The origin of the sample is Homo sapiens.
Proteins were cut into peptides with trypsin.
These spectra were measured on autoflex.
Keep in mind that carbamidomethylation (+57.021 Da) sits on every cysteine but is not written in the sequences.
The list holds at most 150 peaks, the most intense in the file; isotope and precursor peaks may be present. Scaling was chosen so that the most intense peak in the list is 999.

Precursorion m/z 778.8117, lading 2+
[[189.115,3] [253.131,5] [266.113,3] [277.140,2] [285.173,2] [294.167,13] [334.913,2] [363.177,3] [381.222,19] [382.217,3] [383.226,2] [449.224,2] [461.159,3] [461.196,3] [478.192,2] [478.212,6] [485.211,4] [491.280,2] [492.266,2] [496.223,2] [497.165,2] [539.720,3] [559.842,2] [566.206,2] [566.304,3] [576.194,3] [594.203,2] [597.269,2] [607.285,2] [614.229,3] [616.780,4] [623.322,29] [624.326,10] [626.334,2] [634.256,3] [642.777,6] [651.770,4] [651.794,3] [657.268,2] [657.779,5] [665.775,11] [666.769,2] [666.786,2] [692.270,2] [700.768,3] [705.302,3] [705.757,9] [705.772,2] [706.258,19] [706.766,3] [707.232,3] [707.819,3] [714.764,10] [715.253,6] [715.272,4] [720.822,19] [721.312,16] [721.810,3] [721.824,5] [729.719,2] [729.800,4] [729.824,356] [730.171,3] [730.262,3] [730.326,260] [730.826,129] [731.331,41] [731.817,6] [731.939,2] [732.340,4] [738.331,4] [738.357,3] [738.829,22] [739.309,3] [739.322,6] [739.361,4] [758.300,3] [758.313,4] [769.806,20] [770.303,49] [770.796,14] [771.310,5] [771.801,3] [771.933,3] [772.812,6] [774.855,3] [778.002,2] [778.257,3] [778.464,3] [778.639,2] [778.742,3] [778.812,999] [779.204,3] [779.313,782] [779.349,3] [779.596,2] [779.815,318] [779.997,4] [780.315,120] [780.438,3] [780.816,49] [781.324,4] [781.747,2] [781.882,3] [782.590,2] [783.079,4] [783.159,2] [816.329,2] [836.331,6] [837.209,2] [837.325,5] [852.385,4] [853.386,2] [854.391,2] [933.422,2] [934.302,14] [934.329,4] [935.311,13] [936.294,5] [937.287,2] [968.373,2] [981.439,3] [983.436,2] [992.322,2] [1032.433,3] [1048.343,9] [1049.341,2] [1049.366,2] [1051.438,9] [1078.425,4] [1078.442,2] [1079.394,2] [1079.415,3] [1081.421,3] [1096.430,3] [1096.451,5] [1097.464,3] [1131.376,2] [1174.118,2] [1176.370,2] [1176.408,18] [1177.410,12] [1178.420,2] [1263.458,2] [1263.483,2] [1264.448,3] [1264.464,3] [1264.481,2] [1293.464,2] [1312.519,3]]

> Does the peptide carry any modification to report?
Yes, it is modified: phosphorylation on S3.

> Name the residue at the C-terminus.
K, that is, lysine.

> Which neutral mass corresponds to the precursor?
1555.609 Da, where the mass equals 2 times (m/z − 1.00728).

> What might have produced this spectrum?
1. RHS[Phospho]DENDGGQPHK | confident

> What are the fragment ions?
- 381.222: y3
- 566.304: y5
- 623.322: y6
- 738.357: y7
- 852.385: y8
- 981.439: y9
- 1096.451: y10
- 1263.458: y11
- 700.768: y12^2+
- 294.167: b2
- 461.159: b3
- 576.194: b4
- 934.302: b7
- 1048.343: b9
- 1176.408: b10
- 705.757: b12^2+
- 1078.442: y10-H2O
- 1079.415: y10-NH3
- 651.770: y12-H3PO4^2+
- 277.140: b2-NH3
- 478.212: b4-H3PO4
- 721.312: b6-H3PO4
- 836.331: b7-H3PO4
- 1078.425: b10-H3PO4
- 539.720: b10-H3PO4^2+
- 1312.519: b12-H3PO4
- 729.824: prec-H3PO4^2+
- 769.806: prec-H2O^2+
- 770.303: prec-NH3^2+
- 778.812: prec^2+
- 363.177: int. QPH
- 624.326: y6 isotope
- 730.326: prec-H3PO4^2+ isotope
- 730.826: prec-H3PO4^2+ 2nd isotope
- 731.331: prec-H3PO4^2+ 3rd isotope
- 779.313: prec^2+ isotope
- 779.815: prec^2+ 2nd isotope
- 780.315: prec^2+ 3rd isotope
- 853.386: y8 isotope
- 854.391: y8 2nd isotope
- 935.311: b7 isotope
- 1049.341: b9 isotope
- 1097.464: y10 isotope
- 1177.410: b10 isotope
- 1178.420: b10 2nd isotope
- 1264.464: y11 isotope

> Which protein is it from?
Nuclear cap-binding protein subunit 1 (NCBP1, Q09161), residues 5 to 17.

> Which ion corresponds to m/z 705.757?
That peak, m/z 705.757, is b12^2+: the first 12 residues (RHSDENDGGQPH), charge 2+.

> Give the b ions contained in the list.
b2, b3, b4, b7, b9, b10 and b12.

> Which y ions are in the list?
y3, y5, y6, y7, y8, y9, y10, y11 and y12.